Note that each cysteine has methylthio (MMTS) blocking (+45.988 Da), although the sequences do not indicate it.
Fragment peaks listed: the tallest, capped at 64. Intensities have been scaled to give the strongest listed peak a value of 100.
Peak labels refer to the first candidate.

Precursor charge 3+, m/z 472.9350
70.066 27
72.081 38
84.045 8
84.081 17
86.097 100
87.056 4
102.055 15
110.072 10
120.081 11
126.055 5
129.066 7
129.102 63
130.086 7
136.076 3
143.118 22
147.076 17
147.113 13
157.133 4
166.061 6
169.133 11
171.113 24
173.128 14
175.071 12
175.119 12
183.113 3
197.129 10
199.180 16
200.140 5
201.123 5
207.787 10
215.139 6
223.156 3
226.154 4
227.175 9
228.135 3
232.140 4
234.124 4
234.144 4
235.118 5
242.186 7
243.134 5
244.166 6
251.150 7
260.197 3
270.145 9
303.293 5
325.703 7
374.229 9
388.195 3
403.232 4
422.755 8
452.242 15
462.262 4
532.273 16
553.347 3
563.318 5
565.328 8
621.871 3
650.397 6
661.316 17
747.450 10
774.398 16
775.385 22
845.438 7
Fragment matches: 147.11 -> y1, 775.39 -> y7, 388.20 -> y7++, 452.24 -> y8++, 565.33 -> y10++, 621.87 -> y11++, 175.07 -> b2, 129.10 -> y1-H2O, 130.09 -> y1-NH3, 270.15 -> b3-H2O, 147.08 -> a2, 70.07 -> P immonium, 72.08 -> V immonium, 84.05 -> E-H2O immonium, 84.08 -> K-NH3 immonium, 86.10 -> L/I immonium, 102.06 -> E immonium
Sequence: SSILIKPSESVEK
Conf.: 0.99
Calculated mass: 1415.7872 Da; Precursor mass error: -2.8 ppm; Bonds covered: 5 of 12; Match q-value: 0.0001; Measured neutral mass: 1415.783 Da; Stretches of unproven order: P7-E12
Probably co-isolated: VALEEVER [z=2] - 171.11 -> b2, 175.12 -> y1, 403.23 -> y3, 532.27 -> y4, 661.32 -> y5, 774.40 -> y6, 845.44 -> y7

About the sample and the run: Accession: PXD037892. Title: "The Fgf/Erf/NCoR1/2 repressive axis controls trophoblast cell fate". Sample: Mus musculus. Digestion enzyme: trypsin. These are HCD spectra.